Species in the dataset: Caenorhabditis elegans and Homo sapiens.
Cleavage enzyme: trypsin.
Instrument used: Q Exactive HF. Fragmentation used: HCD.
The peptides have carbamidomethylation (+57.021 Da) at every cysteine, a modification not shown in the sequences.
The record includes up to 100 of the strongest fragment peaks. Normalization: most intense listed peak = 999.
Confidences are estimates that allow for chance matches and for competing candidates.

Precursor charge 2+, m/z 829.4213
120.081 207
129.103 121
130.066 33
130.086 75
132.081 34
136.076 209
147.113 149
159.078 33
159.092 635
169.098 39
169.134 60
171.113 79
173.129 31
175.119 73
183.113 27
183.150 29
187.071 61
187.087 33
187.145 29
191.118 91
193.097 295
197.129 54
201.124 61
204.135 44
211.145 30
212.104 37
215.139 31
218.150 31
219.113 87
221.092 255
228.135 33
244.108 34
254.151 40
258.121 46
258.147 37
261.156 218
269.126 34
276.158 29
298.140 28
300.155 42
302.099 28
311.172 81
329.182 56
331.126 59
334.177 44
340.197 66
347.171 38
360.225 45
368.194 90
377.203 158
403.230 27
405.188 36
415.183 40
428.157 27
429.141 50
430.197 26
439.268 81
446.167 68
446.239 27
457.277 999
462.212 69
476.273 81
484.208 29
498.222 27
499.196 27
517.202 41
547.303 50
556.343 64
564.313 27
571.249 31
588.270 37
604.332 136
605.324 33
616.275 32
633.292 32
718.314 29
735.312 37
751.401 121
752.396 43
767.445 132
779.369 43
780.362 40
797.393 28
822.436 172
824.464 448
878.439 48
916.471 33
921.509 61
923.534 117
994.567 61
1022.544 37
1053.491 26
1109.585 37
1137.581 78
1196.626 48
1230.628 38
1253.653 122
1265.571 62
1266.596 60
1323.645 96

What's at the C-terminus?
Lysine, K.

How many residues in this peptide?
Residues: 17.

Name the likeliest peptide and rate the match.
FAWGSDAVGPNVPVGGK - confident, 99%

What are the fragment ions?
457.277	y5
159.092	imm W
824.464	y9
261.156	y3
120.081	imm F
377.203	a3
147.113	y1
767.445	y8
1253.653	y14
129.103	y1-H2O
923.534	y10
191.118	a2
368.194	int VGPN
219.113	b2
311.172	int PNV
171.113	int AV
130.086	y1-NH3
462.212	b4
446.167	int WGSD
556.343	y6
994.567	y11
187.071	int DA
169.134	int VP-CO
331.126	int GSDA
197.129	int VP
1196.626	y13
360.225	y4
204.135	y2
254.151	int VGP
212.104	int PN
735.312	b7
1109.585	y12
405.188	b3
269.126	int GPN
244.108	int WG
228.135	int AVG
159.078	int DA-CO
564.313	int PNVPVG
Apparently also in the isolation window: GYLGEDTVAFGAVTEK, charge 2, m/z 828.91; its peaks: b2 221.092, y2 276.158, b3 334.177, y4 476.273, y6 604.332, y7 751.401, y8 822.436, y9 921.509, b10 1053.491, y11 1137.581, y13 1323.645